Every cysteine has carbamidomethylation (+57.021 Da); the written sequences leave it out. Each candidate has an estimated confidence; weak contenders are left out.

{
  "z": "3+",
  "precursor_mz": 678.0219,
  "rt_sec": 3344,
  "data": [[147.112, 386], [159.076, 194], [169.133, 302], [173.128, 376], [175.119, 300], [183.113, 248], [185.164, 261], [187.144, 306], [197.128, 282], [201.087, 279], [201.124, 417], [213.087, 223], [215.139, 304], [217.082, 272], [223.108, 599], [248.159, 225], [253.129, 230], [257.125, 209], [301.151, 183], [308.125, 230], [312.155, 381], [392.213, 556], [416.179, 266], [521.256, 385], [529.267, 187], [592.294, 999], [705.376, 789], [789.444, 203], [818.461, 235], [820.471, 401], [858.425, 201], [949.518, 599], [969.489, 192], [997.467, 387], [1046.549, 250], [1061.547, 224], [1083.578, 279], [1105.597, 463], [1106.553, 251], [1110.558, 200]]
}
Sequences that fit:
* LSELDGKDINELIAEGSTK	0.99
From protein: 60S acidic ribosomal protein P2 (MMYC01_206726, A0A175W089)
Organism: Madurella mycetomatis
Measured neutral mass: 2031.044 Da
Cleavage: one end was not made by the enzyme
Fragment annotation: [(147.112, "y1"), (173.128, "a2"), (183.113, "b2-H2O"), (201.087, "internal AE"), (201.124, "b2"), (217.082, "internal SE"), (248.159, "y2"), (301.151, "internal DGK"), (312.155, "b3-H2O"), (392.213, "y4"), (416.179, "internal DGKD"), (521.256, "y5"), (592.294, "y6"), (705.376, "y7"), (818.461, "y8"), (858.425, "b8"), (1061.547, "y10")]

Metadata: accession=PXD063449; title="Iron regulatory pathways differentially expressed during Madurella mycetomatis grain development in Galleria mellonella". The sample was obtained from Madurella mycetomatis. The enzyme used for digestion was trypsin. Spectra were acquired by HCD fragmentation; the instrument was Q Exactive.